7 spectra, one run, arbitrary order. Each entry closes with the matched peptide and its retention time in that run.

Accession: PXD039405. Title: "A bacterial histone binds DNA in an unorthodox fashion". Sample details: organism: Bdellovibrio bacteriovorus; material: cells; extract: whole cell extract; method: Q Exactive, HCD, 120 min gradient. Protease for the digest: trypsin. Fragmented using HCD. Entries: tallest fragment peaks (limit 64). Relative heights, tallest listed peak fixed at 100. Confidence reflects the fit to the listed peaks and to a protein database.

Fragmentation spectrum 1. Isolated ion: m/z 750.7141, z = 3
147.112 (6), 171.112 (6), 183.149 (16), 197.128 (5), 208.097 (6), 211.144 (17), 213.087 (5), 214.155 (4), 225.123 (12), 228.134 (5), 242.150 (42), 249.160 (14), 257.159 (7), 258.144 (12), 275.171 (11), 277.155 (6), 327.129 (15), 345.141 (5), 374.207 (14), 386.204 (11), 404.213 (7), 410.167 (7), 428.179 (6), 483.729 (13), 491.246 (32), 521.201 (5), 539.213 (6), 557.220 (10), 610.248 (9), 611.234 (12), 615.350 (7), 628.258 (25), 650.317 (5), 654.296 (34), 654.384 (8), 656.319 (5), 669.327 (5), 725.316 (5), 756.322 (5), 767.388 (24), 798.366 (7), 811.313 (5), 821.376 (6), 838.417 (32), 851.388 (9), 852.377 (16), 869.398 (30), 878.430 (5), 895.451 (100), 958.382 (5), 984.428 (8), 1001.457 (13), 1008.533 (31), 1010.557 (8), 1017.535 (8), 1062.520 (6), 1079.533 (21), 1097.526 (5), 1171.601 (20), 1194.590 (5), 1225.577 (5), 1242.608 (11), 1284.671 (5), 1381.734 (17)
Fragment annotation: 147.112 = y1 +K, 275.171 = y2 +Q, 404.213 = y3 +E, 491.246 = y4 +S, 767.388 = y6 +LY, 838.417 = y7 +A, 895.451 = y8 +G, 1008.533 = y9 +I, 1171.601 = y10 +Y, 1284.671 = y11 +L, 1381.734 = y12 +P, 242.150 = b2 +LQ, 669.327 = b6, 798.366 = b7 +E, 869.398 = b8 +A, 1079.533 = b10 +PL, 1242.608 = b11 +Y, 257.159 = y2-H2O, 258.144 = y2-NH3, 386.204 = y3-H2O, 878.430 = y8-NH3, 225.123 = b2-NH3, 851.388 = b8-H2O, 852.377 = b8-NH3, 1062.520 = b10-NH3, 1225.577 = b11-NH3, 214.155 = a2, 171.112 = IG internal, 183.149 = PL-CO internal, 211.144 = PL internal, 213.087 = PD internal, 249.160 = LY-CO internal, 277.155 = LY internal, 327.129 = PDN internal, 345.141 = NTE internal, 374.207 = PLY internal, 428.179 = PDNT internal, 557.220 = PDNTE internal, 615.350 = PLYIGA internal, 628.258 = PDNTEA internal
Peptide candidates:
  LQPDNTEAPLYIGALYSEQK [99%]
RT: 124.7 min

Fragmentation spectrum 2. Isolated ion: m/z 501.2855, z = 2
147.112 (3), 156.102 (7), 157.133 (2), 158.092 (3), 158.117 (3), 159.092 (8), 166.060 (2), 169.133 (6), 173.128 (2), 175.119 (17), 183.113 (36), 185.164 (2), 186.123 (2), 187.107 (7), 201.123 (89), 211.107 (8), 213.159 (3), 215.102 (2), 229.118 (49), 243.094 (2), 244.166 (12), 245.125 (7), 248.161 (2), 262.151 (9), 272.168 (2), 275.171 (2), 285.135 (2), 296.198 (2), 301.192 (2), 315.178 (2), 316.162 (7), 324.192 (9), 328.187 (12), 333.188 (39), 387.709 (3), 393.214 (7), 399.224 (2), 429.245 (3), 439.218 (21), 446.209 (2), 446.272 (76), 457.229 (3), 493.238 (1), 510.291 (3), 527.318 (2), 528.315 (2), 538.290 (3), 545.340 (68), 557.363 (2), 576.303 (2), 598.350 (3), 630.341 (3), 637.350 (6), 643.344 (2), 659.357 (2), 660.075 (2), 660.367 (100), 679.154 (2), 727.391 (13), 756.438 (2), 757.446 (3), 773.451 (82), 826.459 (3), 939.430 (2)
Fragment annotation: 175.119 = y1 +R, 262.151 = y2 +S, 333.188 = y3 +A, 446.272 = y4 +L, 545.340 = y5 +V, 660.367 = y6 +D, 773.451 = y7 +L, 229.118 = b2 +EV, 457.229 = b4 +LD, 158.092 = y1-NH3, 245.125 = y2-NH3, 315.178 = y3-H2O, 316.162 = y3-NH3, 429.245 = y4-NH3, 528.315 = y5-NH3, 643.344 = y6-NH3, 211.107 = b2-H2O, 324.192 = b3-H2O, 439.218 = b4-H2O, 538.290 = b5-H2O, 201.123 = a2, 185.164 = VL-CO internal, 187.107 = DV-CO internal, 213.159 = VL internal, 215.102 = DV internal, 328.187 = VLD internal, 399.224 = DVLA internal
Peptide candidates:
  EVLDVLASR [99%]
RT: 98.5 min

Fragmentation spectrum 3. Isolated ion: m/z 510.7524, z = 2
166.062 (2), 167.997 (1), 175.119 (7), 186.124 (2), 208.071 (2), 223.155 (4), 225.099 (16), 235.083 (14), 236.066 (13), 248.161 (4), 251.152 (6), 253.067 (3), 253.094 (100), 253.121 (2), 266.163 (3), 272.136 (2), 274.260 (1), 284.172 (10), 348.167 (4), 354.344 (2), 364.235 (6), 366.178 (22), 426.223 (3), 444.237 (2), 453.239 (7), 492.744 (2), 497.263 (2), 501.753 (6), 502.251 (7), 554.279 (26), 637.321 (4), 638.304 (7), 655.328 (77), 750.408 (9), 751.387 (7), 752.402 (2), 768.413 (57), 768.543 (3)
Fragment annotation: 175.119 = y1 +R, 426.223 = y3 +HN, 497.263 = y4 +A, 554.279 = y5 +G, 655.328 = y6 +T, 768.413 = y7 +L, 453.239 = y8++ +H, 253.094 = b2 +DH, 366.178 = b3 +L, 272.136 = y2-NH3, 637.321 = y6-H2O, 638.304 = y6-NH3, 750.408 = y7-H2O, 751.387 = y7-NH3, 444.237 = y8-H2O++, 235.083 = b2-H2O, 348.167 = b3-H2O, 225.099 = a2, 223.155 = HL-CO internal, 251.152 = HL internal
Peptide candidates:
  DHLTGAHNR [99%]
RT: 28.3 min

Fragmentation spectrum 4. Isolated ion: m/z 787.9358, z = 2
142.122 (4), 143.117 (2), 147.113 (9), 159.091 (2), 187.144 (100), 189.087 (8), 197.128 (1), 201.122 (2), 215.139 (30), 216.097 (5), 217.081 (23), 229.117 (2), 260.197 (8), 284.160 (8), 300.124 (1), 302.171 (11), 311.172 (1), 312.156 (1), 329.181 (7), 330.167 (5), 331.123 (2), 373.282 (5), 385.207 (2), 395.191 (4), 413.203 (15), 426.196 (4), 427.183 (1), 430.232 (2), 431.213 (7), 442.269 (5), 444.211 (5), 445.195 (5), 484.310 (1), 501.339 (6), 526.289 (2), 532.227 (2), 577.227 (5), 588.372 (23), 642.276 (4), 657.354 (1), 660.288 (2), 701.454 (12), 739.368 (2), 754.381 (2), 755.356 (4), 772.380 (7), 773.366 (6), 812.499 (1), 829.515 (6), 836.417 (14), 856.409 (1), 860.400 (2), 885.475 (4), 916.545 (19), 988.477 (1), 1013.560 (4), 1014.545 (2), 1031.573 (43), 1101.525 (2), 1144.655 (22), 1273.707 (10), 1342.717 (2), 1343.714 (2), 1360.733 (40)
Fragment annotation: 147.113 = y1 +K, 260.197 = y2 +I, 373.282 = y3 +L, 501.339 = y4 +Q, 588.372 = y5 +S, 701.454 = y6 +I, 829.515 = y7 +Q, 916.545 = y8 +S, 1031.573 = y9 +D, 1144.655 = y10 +I, 1273.707 = y11 +E, 1360.733 = y12 +S, 215.139 = b2 +TI, 302.171 = b3 +S, 431.213 = b4 +E, 484.310 = y4-NH3, 1013.560 = y9-H2O, 1014.545 = y9-NH3, 1342.717 = y12-H2O, 1343.714 = y12-NH3, 197.128 = b2-H2O, 284.160 = b3-H2O, 413.203 = b4-H2O, 526.289 = b5-H2O, 856.409 = b8-H2O, 187.144 = a2, 189.087 = SE-CO internal, 201.122 = IS internal, 216.097 = SQ internal, 217.081 = SE internal, 229.117 = ID internal, 311.172 = SQI-H2O internal, 312.156 = ISE-H2O internal, 329.181 = SQI internal, 330.167 = ISE internal, 331.123 = DSQ internal, 442.269 = ISQL internal, 444.211 = IDSQ internal, 445.195 = SEID internal
Peptide candidates:
  TISEIDSQISQLIK [99%]
RT: 125.9 min

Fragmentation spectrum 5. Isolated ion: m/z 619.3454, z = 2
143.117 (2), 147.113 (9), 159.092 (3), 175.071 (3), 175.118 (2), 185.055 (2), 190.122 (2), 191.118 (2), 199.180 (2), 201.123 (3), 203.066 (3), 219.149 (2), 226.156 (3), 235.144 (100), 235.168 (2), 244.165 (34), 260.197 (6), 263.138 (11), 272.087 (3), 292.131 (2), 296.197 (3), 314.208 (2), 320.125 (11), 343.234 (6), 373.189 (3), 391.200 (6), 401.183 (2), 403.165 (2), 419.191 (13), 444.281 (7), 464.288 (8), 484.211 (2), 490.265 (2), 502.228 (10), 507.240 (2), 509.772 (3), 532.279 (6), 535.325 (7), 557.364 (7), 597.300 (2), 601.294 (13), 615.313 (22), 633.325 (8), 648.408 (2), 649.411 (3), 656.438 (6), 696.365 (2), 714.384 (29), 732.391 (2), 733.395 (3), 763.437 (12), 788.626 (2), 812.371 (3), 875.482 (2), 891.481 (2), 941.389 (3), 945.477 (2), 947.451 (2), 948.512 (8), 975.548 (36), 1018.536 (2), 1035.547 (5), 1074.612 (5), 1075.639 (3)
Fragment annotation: 147.113 = y1 +K, 244.165 = y2 +P, 343.234 = y3 +V, 444.281 = y4 +T, 557.364 = y5 +L, 656.438 = y6 +V, 975.548 = y9 +DGF, 1074.612 = y10 +V, 263.138 = b2 +YV, 226.156 = y2-H2O, 235.144 = a2, 201.123 = TV internal, 296.197 = VLT-H2O internal, 314.208 = VLT internal, 320.125 = DGF internal, 419.191 = VDGF internal
Peptide candidates:
  YVDGFVLTVPK [99%]
Likely interfering peptide: DSSGQDLAGFLK, charge 2, m/z 619.31; its peaks: 203.066 = b2, 260.197 = y2, 464.288 = y4, 535.325 = y5, 648.408 = y6, 763.437 = y7, 948.512 = y9, 1035.547 = y10
RT: 116.2 min

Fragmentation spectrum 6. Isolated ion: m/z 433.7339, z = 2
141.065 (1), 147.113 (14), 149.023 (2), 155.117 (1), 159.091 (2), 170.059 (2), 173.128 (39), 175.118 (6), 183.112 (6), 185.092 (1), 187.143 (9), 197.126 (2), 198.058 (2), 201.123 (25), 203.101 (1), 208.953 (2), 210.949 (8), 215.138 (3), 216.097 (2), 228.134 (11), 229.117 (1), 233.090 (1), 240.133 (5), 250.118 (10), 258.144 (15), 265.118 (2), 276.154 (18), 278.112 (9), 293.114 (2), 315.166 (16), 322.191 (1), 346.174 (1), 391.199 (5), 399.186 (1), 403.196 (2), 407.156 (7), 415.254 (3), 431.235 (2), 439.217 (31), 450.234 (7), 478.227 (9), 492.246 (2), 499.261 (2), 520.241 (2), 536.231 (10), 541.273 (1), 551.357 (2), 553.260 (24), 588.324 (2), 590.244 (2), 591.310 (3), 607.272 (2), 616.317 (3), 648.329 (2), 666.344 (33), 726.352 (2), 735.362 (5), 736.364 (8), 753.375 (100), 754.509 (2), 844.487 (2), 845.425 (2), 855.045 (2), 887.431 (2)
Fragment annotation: 147.113 = y1 +K, 276.154 = y2 +E, 439.217 = y3 +Y, 553.260 = y4 +N, 666.344 = y5 +L, 753.375 = y6 +S, 201.123 = b2 +IS, 591.310 = b5 +LNY, 258.144 = y2-H2O, 536.231 = y4-NH3, 648.329 = y5-H2O, 735.362 = y6-H2O, 183.112 = b2-H2O, 173.128 = a2, 228.134 = LN internal, 250.118 = NY-CO internal, 265.118 = YE-CO internal, 278.112 = NY internal, 293.114 = YE internal, 315.166 = SLN internal, 391.199 = LNY internal, 407.156 = NYE internal, 478.227 = SLNY internal, 520.241 = LNYE internal
Peptide candidates:
  ISLNYEK [99%]
RT: 61.5 min

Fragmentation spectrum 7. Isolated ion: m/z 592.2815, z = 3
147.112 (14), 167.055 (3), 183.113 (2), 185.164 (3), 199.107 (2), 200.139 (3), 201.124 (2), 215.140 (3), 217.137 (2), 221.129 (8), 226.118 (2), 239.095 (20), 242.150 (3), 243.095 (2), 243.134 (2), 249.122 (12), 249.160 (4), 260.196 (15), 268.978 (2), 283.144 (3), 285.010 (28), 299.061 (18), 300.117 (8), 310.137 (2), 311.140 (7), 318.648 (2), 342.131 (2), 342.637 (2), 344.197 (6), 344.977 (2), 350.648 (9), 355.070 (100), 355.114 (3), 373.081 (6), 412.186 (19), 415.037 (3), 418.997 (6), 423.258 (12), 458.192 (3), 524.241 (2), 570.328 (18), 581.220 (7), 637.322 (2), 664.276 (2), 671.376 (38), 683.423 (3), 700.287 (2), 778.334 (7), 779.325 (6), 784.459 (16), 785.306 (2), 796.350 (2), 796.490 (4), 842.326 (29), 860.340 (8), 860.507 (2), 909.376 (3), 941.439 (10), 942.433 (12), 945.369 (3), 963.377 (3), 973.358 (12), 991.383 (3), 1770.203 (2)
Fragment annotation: 147.112 = y1 +K, 260.196 = y2 +I, 423.258 = y3 +Y, 570.328 = y4 +F, 671.376 = y5 +T, 784.459 = y6 +I, 300.117 = b5++, 860.340 = b8 +FGG, 991.383 = b9 +M, 581.220 = b5-H2O, 785.306 = b7-H2O, 842.326 = b8-H2O, 973.358 = b9-H2O, 963.377 = a9, 412.186 = TFY internal
Peptide candidates:
  EQM[+15.9949]HGFGGMITFYIK [99%]
RT: 117.4 min